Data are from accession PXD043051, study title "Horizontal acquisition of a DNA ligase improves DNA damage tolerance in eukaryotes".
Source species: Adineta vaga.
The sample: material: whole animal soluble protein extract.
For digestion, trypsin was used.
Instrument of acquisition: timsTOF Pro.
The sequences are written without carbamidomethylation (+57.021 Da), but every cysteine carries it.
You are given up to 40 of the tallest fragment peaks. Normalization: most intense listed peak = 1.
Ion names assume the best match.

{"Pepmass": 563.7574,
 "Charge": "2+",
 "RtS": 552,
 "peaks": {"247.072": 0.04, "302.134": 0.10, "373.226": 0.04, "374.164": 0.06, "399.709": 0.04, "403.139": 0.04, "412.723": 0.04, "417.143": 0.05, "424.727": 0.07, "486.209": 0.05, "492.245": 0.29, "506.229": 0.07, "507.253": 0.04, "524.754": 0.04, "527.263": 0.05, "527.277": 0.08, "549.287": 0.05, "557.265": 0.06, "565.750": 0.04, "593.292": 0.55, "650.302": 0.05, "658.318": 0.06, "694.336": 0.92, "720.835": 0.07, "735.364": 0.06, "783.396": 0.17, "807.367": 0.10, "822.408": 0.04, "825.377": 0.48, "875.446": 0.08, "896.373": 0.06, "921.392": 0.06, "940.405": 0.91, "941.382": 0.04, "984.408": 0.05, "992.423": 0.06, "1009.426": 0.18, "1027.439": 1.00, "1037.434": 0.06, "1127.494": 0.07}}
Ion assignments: 492.245: y4 | 593.292: y5 | 694.336: y6 | 825.377: y7 | 940.405: y8 | 1027.439: y9 | 302.134: b3 | 374.164: y3-NH3 | 807.367: y7-H2O | 1009.426: y9-H2O
Matches:
  VSDMTTTSER (0.99)
Modifications: none
Elemental formula: C43H75N13O20S
Theoretical neutral mass: 1125.4972 Da
Error: +2.7 ppm
Explained intensity: 73%
Bonds covered: 6 of 9
Order not shown by the fragments: T7-R10